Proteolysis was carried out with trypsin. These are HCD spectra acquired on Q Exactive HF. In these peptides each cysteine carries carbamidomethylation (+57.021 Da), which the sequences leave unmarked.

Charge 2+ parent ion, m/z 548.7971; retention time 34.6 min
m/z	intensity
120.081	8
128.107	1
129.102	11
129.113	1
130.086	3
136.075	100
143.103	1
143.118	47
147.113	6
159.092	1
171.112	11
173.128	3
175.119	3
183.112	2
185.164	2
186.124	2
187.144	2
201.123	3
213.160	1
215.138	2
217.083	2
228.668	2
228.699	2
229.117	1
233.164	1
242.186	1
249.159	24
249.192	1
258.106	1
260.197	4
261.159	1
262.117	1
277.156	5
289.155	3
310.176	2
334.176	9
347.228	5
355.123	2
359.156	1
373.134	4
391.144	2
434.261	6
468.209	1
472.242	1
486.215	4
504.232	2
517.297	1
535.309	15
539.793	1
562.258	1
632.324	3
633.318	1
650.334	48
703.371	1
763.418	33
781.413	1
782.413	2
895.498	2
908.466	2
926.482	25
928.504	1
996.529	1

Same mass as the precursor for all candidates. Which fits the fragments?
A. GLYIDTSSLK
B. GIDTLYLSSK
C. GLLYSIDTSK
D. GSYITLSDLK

It is A, GLYIDTSSLK. For the b and y ions, the match counts are 10 for A, 4 for B, 4 for C and 2 for D.

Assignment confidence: very strong, 99%
Fragment annotation: 147.113 (y1+); 260.197 (y2+); 347.228 (y3+); 434.261 (y4+); 535.309 (y5+); 650.334 (y6+); 763.418 (y7+); 926.482 (y8+); 171.112 (b2+); 334.176 (b3+); 129.102 (y1-H2O+); 130.086 (y1-NH3+); 242.186 (y2-H2O+); 517.297 (y5-H2O+); 632.324 (y6-H2O+); 908.466 (y8-H2O+); 143.118 (a2+); 539.793 (precursor-H2O++); 173.128 (int SL-CO); 183.112 (int SL-H2O); 201.123 (int SL); 217.083 (int DT); 229.117 (int ID); 249.159 (int LY-CO); 277.156 (int LY); 391.144 (int DTSS); 136.075 (imm. Y)